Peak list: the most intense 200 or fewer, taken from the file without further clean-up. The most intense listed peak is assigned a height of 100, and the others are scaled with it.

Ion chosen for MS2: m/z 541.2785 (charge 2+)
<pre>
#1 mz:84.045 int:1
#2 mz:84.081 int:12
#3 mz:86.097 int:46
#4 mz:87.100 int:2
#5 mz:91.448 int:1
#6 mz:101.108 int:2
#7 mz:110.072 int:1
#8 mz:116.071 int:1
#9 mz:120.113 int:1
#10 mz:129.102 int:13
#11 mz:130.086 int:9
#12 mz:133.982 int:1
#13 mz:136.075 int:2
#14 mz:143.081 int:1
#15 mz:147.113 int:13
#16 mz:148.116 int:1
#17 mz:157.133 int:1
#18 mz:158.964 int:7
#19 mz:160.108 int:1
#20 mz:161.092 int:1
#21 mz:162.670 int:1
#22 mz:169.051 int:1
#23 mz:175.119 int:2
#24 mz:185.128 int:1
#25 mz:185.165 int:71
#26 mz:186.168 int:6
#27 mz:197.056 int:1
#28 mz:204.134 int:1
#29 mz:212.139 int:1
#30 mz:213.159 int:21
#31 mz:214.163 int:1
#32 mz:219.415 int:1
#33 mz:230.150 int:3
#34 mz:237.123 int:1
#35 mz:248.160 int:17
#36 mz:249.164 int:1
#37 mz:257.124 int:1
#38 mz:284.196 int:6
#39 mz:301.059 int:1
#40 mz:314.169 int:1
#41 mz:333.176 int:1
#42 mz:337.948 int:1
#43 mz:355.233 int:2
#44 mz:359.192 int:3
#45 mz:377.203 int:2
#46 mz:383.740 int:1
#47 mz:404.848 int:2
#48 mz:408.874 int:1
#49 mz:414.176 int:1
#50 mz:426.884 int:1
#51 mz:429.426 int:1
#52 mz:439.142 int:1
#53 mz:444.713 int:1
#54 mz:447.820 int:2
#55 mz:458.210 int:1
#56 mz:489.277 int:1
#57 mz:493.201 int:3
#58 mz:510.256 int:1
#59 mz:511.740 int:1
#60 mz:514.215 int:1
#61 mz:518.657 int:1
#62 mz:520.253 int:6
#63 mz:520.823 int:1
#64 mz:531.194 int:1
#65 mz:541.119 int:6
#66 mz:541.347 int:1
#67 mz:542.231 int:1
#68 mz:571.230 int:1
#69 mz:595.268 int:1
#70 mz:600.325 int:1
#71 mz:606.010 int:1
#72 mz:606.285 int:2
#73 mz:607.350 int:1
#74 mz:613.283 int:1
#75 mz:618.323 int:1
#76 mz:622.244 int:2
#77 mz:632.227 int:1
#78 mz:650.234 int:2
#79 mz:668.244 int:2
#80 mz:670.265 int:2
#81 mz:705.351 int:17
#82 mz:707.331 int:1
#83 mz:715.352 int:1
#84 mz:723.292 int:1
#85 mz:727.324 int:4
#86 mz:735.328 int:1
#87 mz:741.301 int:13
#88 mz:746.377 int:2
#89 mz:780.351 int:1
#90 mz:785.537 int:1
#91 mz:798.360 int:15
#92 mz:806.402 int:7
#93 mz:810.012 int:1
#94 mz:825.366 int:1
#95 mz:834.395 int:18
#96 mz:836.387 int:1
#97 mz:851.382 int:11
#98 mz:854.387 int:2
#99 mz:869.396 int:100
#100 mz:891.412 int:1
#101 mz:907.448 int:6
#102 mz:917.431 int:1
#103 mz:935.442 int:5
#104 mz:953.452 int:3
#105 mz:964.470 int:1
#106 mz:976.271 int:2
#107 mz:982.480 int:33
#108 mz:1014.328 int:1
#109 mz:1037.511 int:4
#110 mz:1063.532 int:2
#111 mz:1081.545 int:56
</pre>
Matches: {"VIAANVDETK with a sodium ion in place of a proton (+21.982 Da); the site is not settled": "90%"}
Protein match: ABC uptake transporter, substrate-binding protein (NVIE_024150, A0A060HND3)
Taxon: Nitrososphaera viennensis
Peak annotations: immonium E-H2O 84.045; immonium K-NH3 84.081; immonium L/I 86.097; immonium L/I 13C 87.100; immonium K 101.108; y1-H2O 129.102; y1-NH3 130.086; AA internal 143.081; y1 147.113; y1 13C 148.116; IA-CO internal 157.133; IA internal 185.128; a2 185.165; a2 13C 186.168; b2 213.159; b2 13C 214.163; y2-H2O 230.150; y2 248.160; y2 13C 249.164; AAN internal 257.124; b3 284.196; b4 355.233; y3-H2O 359.192; y3 377.203; y4 514.215; y5-H2O 595.268; y5 613.283; b7 705.351; y6 727.324; y7-H2O 780.351; y7 798.360; a8 806.402; b8 834.395; y8-H2O 851.382; y8 869.396; a9 907.448; b9-H2O 917.431; b9 935.442; y9-H2O 964.470; y9 982.480; parent 1081.545

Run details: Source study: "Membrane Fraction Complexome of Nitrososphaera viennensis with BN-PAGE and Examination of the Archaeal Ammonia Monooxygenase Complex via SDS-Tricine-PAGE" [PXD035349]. The sample under study is from Nitrososphaera viennensis EN76. Recorded for this sample: strain: EN76; material: membrane fraction; medium: freshwater medium with ammonium chloride and pyruvate; setting: continuous bioreactor culture; extract: n-dodecyl-beta-D-maltoside solubilised membrane proteins, gel bands. The protein sample was treated with trypsin for digestion. Spectrometer: Q Exactive HF. Fragment peaks have been charge-reduced to 1+ wherever their charge could be determined.